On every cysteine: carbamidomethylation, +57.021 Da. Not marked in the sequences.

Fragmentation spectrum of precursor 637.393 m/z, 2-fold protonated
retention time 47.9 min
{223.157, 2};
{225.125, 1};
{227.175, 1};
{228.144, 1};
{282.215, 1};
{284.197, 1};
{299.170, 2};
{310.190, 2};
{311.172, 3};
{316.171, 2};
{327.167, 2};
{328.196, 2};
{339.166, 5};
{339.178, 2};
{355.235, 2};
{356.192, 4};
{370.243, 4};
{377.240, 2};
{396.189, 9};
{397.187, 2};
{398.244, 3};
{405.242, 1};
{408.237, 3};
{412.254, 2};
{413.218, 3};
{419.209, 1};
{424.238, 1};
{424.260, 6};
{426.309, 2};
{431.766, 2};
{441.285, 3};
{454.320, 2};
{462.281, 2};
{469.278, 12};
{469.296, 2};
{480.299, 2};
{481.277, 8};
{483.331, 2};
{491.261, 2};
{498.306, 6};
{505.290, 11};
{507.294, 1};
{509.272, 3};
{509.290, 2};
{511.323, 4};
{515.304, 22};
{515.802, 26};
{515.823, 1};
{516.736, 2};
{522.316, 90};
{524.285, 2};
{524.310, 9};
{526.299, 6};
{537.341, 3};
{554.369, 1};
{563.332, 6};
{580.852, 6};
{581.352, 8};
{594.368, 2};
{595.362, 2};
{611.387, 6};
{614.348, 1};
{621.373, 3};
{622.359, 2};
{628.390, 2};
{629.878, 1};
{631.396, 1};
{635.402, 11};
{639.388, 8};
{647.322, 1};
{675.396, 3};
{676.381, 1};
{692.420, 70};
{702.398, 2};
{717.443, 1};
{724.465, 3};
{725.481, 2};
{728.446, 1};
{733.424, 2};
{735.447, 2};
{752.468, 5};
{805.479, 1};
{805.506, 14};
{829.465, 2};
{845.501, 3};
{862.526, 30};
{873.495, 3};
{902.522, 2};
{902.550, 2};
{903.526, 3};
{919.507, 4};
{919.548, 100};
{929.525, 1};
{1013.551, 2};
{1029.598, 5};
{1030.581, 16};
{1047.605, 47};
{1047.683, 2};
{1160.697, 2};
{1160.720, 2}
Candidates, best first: {"ILQGGIGIPHIR": 0.99}
PTMs: none | Calculated mass: 1272.7666 Da | Share of listed intensity explained: 70% | Cleavages seen: 8 of 11 | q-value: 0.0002 | Precursor neutral mass: 1272.771 Da | Stretches of unproven order: P9-R12
Annotation:
227.175 → b2
284.197 → internal IGI
299.170 → internal LQG
355.235 → b3
356.192 → internal LQGG
408.237 → y3-NH3
412.254 → b4
431.766 → y8++
441.285 → a5
469.278 → b5
505.290 → y4-NH3
522.316 → y4
524.310 → y10++
580.852 → y11++
581.352 → y11++ isotope
611.387 → a7
621.373 → b7-H2O
622.359 → b7-NH3
628.390 → precursor-H2O++
635.402 → y5
639.388 → b7
675.396 → y6-NH3
692.420 → y6
735.447 → b8-NH3
752.468 → b8
805.506 → y7
845.501 → y8-NH3
862.526 → y8
902.522 → y9-NH3
919.548 → y9
1030.581 → y10-NH3
1047.605 → y10
1160.697 → y11

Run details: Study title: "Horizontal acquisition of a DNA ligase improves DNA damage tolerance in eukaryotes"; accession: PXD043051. Organism: Adineta vaga. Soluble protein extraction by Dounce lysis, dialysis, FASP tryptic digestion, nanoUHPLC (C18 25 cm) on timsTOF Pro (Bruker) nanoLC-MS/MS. Sample conditions: material: whole animal soluble protein extract. Digestion was done with trypsin. Acquisition was done on timsTOF Pro.